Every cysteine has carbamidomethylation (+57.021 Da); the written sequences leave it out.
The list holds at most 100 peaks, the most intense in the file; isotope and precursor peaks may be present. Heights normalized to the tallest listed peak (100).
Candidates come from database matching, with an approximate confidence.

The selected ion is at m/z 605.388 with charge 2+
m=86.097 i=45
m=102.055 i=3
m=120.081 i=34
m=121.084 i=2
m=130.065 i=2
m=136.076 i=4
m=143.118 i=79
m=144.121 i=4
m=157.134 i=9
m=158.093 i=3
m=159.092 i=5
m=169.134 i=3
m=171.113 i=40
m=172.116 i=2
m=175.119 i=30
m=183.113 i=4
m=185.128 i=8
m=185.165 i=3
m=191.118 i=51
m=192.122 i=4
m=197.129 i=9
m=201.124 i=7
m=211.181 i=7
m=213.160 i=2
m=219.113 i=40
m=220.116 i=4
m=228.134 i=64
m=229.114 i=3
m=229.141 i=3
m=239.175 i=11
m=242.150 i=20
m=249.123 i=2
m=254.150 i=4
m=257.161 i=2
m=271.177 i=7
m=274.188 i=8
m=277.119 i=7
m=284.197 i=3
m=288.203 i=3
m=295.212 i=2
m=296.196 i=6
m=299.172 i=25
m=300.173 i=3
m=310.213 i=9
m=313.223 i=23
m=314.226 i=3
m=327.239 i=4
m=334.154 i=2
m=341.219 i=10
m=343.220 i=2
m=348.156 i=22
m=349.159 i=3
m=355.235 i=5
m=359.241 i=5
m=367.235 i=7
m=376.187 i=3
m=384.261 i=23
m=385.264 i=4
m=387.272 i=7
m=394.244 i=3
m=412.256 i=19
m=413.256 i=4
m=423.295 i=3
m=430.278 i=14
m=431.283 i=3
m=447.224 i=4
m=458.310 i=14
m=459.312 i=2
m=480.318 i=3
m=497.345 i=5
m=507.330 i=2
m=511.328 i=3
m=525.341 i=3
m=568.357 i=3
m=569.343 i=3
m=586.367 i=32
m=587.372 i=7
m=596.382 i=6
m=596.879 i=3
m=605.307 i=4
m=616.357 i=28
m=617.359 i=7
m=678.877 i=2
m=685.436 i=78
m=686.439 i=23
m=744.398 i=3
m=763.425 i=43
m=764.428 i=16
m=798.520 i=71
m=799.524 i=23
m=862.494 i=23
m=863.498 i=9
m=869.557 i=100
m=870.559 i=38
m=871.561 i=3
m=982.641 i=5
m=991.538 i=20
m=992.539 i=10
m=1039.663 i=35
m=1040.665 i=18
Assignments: y(8) at 869.557; a(2) at 143.118; y(6) at 685.436; y(7) at 798.520; b(3) at 228.134; Imm-L/I at 86.097; b(2) at 171.113; y(8) isotope at 870.559; y(10) at 1039.663; y(5) at 586.367; y(1) at 175.119; internal VQA at 299.172; y(6) isotope at 686.439; y(7) isotope at 799.524; a(5) at 384.261; a(4) at 313.223; internal GLA at 242.150; b(5) at 412.256; y(10) isotope at 1040.665; y(4) at 458.310; b(4) at 341.219; internal LA-CO at 157.134; internal LA at 185.128; y(2) at 274.188; y(5) isotope at 587.372; y(3) at 387.272; precursor-H2O^2+ at 596.382; a(6) at 497.345; internal IGLA at 355.235; y(9) at 982.641; b(5) isotope at 413.256; a(2) isotope at 144.121; a(5) isotope at 385.264; b(6) at 525.341; internal IV-CO at 185.165; precursor-H2O^2+ isotope at 596.879; b(5)-H2O at 394.244; y(1)-NH3 at 158.093; y(5)-NH3 at 569.343; a(4) isotope at 314.226; internal IGL at 284.197; internal VQA isotope at 300.173; y(8) 2nd isotope at 871.561; y(4) isotope at 459.312; b(6)-H2O at 507.330; y(6)^2+ at 343.220; b(2) isotope at 172.116; internal IV at 213.160; y(2)-NH3 at 257.161
Ranked matches:
- GIGLAIVQALVR, 0.99
Modifications: none
Chemical formula: C55H100N16O14
Calculated mass: 1208.7605 Da
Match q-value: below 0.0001
Source protein: Oxidoreductase short-chain type dehydrogenase/reductase (FRAAL4633, Q0RGW1)
Protein positions: 7-18
Taxon: Frankia alni
Measured neutral mass: 1208.761 Da
Residues whose order the peaks leave open: G1-I2
Another precursor seems to contribute: AFEVFWAALR, charge 2, m/z 605.32; its peaks: b(2) at 219.113; y(2) at 288.203; b(3) at 348.156; y(3) at 359.241; y(4) at 430.278; b(4) at 447.224; y(5) at 616.357; y(6) at 763.425; y(7) at 862.494; y(8) at 991.538

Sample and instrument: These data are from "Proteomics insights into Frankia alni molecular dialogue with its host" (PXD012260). The sample under study is from Frankia alni ACN14a. Sample details: strain: ACN14a. The enzyme used for digestion was trypsin. Measured on Q Exactive.